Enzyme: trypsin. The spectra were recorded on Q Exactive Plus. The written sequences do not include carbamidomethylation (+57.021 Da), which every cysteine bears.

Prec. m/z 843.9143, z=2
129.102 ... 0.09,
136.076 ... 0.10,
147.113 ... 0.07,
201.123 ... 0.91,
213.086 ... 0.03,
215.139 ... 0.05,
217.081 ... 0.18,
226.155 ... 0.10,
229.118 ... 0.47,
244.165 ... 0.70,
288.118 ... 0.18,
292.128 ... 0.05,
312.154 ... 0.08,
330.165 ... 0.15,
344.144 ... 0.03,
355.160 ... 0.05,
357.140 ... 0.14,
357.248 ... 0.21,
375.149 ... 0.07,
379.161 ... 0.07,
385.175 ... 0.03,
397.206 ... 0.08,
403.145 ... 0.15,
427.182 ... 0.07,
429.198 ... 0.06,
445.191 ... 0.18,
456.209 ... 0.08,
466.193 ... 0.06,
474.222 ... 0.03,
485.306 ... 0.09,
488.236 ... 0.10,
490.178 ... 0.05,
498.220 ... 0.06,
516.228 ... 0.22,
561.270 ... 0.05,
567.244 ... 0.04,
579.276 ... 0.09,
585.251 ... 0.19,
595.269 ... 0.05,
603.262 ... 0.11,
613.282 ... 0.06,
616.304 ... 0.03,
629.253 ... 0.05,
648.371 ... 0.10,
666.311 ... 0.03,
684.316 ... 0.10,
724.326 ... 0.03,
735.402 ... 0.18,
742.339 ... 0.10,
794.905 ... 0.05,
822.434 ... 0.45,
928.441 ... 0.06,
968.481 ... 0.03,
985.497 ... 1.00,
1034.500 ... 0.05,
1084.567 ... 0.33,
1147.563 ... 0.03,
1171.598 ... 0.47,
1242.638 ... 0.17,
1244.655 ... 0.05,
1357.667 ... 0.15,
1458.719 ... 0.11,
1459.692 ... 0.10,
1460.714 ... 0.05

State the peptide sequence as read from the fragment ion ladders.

Converting the precursor at m/z 843.9143 (2+) to neutral mass gives 1685.814 Da.

From the C-terminus, the y series, with water plus one proton (19.018) as its origin:
y1 147.113: +128.095 = K
y2 244.165: +97.052 = P
y3 357.248: +113.083 = L/I
y4 485.306: +128.058 = Q
y5 648.371: +163.065 = Y
y6 735.402: +87.031 = S
y7 822.434: +87.032 = S
y8 985.497: +163.063 = Y
y9 1084.567: +99.070 = V
y10 1171.598: +87.031 = S
y11 1242.638: +71.040 = A
y12 1357.667: +115.029 = D
y13 1458.719: +101.052 = T
From the last y ion up to MH+: 228.10 = a gap consistent with D + L/I, or E + V, or M + P, or N + N

b ions: N-terminus first, starting mass one proton (1.007):
b2 229.118: +228.111 = a gap consistent with D + L/I, or E + V, or M + P
b3 330.165: +101.047 = T
b4 445.191: +115.026 = D
b5 516.228: +71.037 = A
b6 603.262: +87.034 = S

So far the sequence reads [228.111 Da]TDASVYSSYQLPK, with masses in place of the unread parts. L is written for L/I.

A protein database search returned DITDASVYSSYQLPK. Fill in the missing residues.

228.111 = DI (calculated 228.111)
The peptide's calculated mass is 1685.815 Da.

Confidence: very strong
Labelled peaks: 129.102 is y1-H2O | 136.076 is Imm-Y | 147.113 is y1 | 201.123 is a2 | 215.139 is IT internal | 217.081 is TD internal | 226.155 is y2-H2O | 229.118 is b2 | 244.165 is y2 | 288.118 is TDA internal | 292.128 is YQ internal | 312.154 is b3-H2O | 330.165 is b3 | 357.248 is y3 | 375.149 is TDAS internal | 379.161 is SYQ internal | 427.182 is b4-H2O | 445.191 is b4 | 466.193 is SSYQ internal | 485.306 is y4 | 488.236 is a5 | 498.220 is b5-H2O | 516.228 is b5 | 585.251 is b6-H2O | 603.262 is b6 | 648.371 is y5 | 684.316 is b7-H2O | 735.402 is y6 | 822.434 is y7 | 985.497 is y8 | 1084.567 is y9 | 1171.598 is y10 | 1242.638 is y11 | 1357.667 is y12 | 1458.719 is y13